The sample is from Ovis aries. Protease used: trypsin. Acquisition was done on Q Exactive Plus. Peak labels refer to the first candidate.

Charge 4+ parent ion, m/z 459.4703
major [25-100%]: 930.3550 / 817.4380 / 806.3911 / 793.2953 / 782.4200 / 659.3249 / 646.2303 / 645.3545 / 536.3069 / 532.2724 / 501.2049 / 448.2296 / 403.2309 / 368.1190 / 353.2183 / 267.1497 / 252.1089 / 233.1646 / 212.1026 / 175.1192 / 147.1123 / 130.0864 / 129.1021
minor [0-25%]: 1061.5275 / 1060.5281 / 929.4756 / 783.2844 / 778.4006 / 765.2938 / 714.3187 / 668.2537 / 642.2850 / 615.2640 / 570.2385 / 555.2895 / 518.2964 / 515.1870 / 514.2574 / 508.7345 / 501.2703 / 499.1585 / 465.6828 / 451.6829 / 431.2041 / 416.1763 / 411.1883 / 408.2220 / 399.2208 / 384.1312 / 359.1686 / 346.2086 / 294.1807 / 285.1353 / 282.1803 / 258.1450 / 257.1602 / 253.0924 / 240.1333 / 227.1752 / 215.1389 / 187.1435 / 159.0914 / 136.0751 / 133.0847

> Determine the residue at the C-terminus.
Lysine [K].

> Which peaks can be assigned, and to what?
129.1021 [y1-H2O], 130.0864 [y1-NH3], 147.1123 [y1], 233.1646 [a2], 257.1602 [y2-H2O], 258.1450 [y2-NH3], 346.2086 [y3], 368.1190 [int(DDH)], 384.1312 [int(DHM)], 403.2309 [y4], 408.2220 [b3], 416.1763 [int(HMF)], 499.1585 [int(DDHM)], 514.2574 [y5-H2O], 515.1870 [int(FDDH)], 532.2724 [y5], 645.3545 [y6], 714.3187 [y12^2+], 782.4200 [y7], 929.4756 [y8], 1060.5281 [y9], 1061.5275 [y9 13C]

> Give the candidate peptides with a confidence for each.
LFFDDHMFHIEGAQK (confidence 99%)

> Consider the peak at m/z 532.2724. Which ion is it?
The signal at m/z 532.2724 corresponds to y5, namely the last 5 residues (EGAQK), charge 1+.

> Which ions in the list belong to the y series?
y1, y3, y4, y5, y6, y7, y8, y9 and y12.